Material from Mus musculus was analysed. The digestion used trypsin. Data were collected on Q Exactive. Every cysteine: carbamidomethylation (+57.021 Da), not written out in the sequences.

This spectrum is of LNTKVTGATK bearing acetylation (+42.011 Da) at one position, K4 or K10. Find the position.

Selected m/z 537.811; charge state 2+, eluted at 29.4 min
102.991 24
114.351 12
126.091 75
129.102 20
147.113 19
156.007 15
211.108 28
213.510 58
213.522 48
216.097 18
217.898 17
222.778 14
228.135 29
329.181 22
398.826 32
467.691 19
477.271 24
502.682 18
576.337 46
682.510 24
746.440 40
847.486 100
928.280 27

The residue carrying it is K4: LNTK(ac)VTGATK. For y1 at 147.113, y5 at 477.271 and y6 at 576.337, K4 gives a match and placement on K10 gives none.

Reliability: 99%
Ions assigned: 126.091 is immonium K(ac)-NH3 | 129.102 is y1-H2O | 147.113 is y1 | 211.108 is b2-NH3 | 216.097 is int(NT) | 228.135 is b2 | 329.181 is b3 | 477.271 is y5 | 576.337 is y6 | 746.440 is y7 | 847.486 is y8